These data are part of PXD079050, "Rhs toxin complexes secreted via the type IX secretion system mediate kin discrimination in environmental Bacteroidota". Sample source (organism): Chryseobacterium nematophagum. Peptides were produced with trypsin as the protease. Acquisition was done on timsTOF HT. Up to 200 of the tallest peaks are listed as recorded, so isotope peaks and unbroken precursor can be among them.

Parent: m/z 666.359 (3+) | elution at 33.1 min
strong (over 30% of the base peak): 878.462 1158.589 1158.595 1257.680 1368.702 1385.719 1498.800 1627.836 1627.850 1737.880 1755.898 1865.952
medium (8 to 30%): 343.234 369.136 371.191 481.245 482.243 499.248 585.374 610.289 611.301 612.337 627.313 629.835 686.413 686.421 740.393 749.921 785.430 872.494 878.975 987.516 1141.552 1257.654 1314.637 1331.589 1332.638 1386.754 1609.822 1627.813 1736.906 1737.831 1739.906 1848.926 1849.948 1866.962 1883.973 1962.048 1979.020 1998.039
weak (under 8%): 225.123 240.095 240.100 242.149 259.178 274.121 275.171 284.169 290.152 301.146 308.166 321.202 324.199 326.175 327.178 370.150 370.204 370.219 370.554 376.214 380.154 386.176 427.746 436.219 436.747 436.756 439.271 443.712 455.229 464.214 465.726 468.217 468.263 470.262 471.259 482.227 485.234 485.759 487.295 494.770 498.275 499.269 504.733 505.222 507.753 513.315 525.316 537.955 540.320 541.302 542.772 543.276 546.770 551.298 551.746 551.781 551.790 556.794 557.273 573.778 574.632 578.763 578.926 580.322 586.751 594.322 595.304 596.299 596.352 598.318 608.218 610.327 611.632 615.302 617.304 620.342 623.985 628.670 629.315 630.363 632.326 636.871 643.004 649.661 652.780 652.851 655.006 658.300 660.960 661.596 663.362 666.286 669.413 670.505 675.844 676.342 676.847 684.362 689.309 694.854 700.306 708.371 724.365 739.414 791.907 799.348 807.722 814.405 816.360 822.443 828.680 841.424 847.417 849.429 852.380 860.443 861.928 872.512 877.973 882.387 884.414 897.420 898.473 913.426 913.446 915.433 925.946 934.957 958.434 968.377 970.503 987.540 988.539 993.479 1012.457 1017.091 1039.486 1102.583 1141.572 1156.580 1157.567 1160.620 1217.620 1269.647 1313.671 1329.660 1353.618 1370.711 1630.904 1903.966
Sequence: LQQ(+0.98)QIQVGNDWTNKPVK
How sure: tentative, 55%
Lower-ranked matches: LQQQ(+0.98)IQVGNDWTNKPVK, doubtful, 30%; IQQQ(+0.98)IQVGNDWTNKPVK, doubtful, 5%; LQ(+0.98)QQIQVGNDWTNKPVK, doubtful, 5%
Fragment annotation, taking the likeliest candidate: 225.123 [b2-NH3], 242.149 [b2], 343.234 [y3], 371.191 [b3], 427.746 [y7-H2O++], 436.756 [y7++], 471.259 [a4], 481.245 [b4-H2O], 482.227 [b4-NH3], 485.759 [y8-NH3++], 499.248 [b4], 542.772 [y9-NH3++], 543.276 [y9-NH3++ 13C], 551.298 [y9++], 585.374 [y5], 594.322 [b5-H2O], 595.304 [b5-NH3], 612.337 [b5], 684.362 [y12-H2O++], 686.421 [y6], 740.393 [b6], 822.443 [b7-NH3], 872.494 [y7], 878.462 [y15++], 970.503 [y8-NH3], 987.516 [y8], 993.479 [b9-NH3], 1141.552 [y10-NH3], 1158.589 [y10], 1257.654 [y11], 1368.702 [y12-NH3], 1385.719 [y12], 1498.800 [y13], 1609.822 [y14-NH3], 1737.880 [y15-H2O], 1755.898 [y15], 1865.952 [y16-H2O], 1866.962 [y16-H2O 13C], 1883.973 [y16]